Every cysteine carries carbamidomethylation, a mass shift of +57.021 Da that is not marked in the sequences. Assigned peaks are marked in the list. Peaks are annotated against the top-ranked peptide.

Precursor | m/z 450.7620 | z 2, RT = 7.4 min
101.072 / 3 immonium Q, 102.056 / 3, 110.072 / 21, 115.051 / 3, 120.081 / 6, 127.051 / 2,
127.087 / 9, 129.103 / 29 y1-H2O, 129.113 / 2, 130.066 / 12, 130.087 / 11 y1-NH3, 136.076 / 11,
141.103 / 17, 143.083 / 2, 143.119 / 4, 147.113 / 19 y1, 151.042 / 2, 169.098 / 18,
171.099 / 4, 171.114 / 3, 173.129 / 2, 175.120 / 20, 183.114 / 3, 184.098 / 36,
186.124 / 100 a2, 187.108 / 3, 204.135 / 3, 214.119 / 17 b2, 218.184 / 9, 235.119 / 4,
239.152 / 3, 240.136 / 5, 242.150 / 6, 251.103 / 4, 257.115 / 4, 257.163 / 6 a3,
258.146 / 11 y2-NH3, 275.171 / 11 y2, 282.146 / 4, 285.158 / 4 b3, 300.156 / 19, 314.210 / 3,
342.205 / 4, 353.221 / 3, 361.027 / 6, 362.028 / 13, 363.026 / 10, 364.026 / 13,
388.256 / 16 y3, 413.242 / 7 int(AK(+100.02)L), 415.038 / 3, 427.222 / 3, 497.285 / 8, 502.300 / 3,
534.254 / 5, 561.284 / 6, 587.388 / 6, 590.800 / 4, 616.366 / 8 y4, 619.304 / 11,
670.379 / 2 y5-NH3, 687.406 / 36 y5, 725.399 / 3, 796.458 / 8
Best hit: NVAK(+100.02)LQK, very high, 99%
Precursor error: +2.0 ppm | Explained intensity: 44% | Bonds covered: 5 of 6 | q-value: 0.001 | Protein match: Cytoplasmic dynein 1 heavy chain 1 (Dync1h1, Q9JHU4) | Protein positions: 1644-1650 | Organism: Mus musculus | Measured neutral mass: 899.509 Da | Order not shown by the fragments: N1-V2

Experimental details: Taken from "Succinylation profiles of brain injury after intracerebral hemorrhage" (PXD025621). The sample originates from Mus musculus. The study asks how lysine succinylation of brain proteins changes after intracerebral hemorrhage in mice. Hemorrhage was induced by collagenase injection into the left striatum, with saline-injected sham controls. Brain tissue was taken 3 days later for label-free quantitative succinylproteomics, with three biological replicates per group. Sample details: strain: C57BL/6; material: brain tissue; treatment: sham (saline injection); time: 3 days after surgery; extract: succinyllysine-enriched peptides. The enzyme used for digestion was trypsin. The fragmentation method was HCD, and the measurements were made on Q Exactive HF.